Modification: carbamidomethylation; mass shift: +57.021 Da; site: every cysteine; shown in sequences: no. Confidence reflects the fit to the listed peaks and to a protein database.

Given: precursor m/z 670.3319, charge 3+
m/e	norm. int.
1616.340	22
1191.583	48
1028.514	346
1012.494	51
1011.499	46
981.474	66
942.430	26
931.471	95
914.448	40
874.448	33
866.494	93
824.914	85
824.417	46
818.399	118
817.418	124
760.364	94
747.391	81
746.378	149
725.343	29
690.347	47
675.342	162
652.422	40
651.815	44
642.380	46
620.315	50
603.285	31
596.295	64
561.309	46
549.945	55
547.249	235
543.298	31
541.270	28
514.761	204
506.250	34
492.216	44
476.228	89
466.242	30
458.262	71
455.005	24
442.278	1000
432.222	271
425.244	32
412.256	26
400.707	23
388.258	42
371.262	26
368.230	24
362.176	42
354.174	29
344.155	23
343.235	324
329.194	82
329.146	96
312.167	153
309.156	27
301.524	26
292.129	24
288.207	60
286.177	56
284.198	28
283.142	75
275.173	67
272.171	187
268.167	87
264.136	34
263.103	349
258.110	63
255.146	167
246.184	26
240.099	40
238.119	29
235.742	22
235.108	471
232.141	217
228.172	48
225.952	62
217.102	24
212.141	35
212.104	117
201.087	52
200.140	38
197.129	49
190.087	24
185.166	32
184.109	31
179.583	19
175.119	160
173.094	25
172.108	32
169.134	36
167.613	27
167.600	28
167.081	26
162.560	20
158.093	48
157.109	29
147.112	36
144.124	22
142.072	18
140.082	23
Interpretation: DFVKAEQYPNAAKDAEGR
ID confidence: 0.99
Molecular formula: C87H133N25O30
Theoretical neutral mass: 2007.9650 Da
Error: +4.4 ppm
Bonds covered: 16 of 17
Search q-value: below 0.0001
Order taken from the database: D1-F2
Peak annotations: a2 235.108, b2 263.103, y10 1028.514, y4 432.222, y5 547.249, y2 232.141, y10²⁺ 514.761, y6 675.342, y1 175.119, y7 746.378, y8 817.418, b7 818.399, int(PN) 212.104, int(AEQ) 329.146, y9 931.471, y14²⁺ 760.364, b15²⁺ 824.914, int(PNA) 283.142, b8 981.474, y11²⁺ 596.295, int(EQ) 258.110, y15³⁺ 549.945, int(AE) 201.087, y10-NH3 13C 1012.494, int(VK) 228.172, y1-NH3 158.093, y11 1191.583, b6 690.347, y10-NH3 1011.499, b5 561.309, y15²⁺ 824.417, y12-NH3²⁺ 651.815, b3 362.176, y9-NH3 914.448, int(EQ-H2O) 240.099, int(KA) 200.140, int(QY-CO) 264.136, y10-NH3²⁺ 506.250, int(PN-CO) 184.109, b5-H2O 543.298, y9²⁺ 466.242, y1-H2O 157.109, int(AE-CO) 173.094, int(QY) 292.129, b7-H2O²⁺ 400.707

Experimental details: The specimen is from Streptomyces peucetius subsp. caesius. The proteins had been digested by trypsin. The mass spectrometer used was Q Exactive HF, with HCD as the fragmentation method.